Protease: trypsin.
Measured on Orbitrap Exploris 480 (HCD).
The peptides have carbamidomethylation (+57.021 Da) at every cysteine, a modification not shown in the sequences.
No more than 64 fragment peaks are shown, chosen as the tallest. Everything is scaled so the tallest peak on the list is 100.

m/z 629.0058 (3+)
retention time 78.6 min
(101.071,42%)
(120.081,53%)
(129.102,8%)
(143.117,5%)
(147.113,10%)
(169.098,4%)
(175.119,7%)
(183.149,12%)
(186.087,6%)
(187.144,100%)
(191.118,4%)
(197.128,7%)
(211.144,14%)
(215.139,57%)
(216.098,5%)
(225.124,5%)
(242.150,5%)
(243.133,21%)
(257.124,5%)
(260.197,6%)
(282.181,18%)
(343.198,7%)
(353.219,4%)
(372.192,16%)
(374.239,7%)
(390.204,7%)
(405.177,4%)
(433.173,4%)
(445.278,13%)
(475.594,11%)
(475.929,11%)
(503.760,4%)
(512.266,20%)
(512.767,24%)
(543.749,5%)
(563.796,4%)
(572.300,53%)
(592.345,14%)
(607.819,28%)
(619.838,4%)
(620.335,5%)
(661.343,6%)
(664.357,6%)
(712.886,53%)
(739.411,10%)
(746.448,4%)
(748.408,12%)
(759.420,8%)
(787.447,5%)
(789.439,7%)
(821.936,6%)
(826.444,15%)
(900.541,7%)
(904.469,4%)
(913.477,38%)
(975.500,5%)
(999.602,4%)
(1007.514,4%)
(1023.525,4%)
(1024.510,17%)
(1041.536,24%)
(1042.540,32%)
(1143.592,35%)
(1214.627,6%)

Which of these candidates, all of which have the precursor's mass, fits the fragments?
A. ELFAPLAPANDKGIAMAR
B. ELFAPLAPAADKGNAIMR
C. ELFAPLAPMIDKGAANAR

Select B (ELFAPLAPAADKGNAIMR).

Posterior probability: 99%
Annotated peaks:
175.119,y1
661.343,y6
789.439,y7
904.469,y8
975.500,y9
1143.592,y11
572.300,y11 2+
1214.627,y12
607.819,y12 2+
664.357,y13 2+
712.886,y14 2+
748.408,y15 2+
821.936,y16 2+
243.133,b2
390.204,b3
225.124,b2-H2O
372.192,b3-H2O
215.139,a2
169.098,internal-AP
183.149,internal-PL-CO
186.087,internal-NA
211.144,internal-PL
282.181,internal-APL
353.219,internal-APLA
120.081,immonium F
Looks chimeric with: TLQSSFFANLK (2+), giving y1 147.113, y2 260.197, b3 343.198, y3 374.239, y4 445.278, y5 592.345, y6 739.411, y7 826.444, y8 913.477, y9 1041.536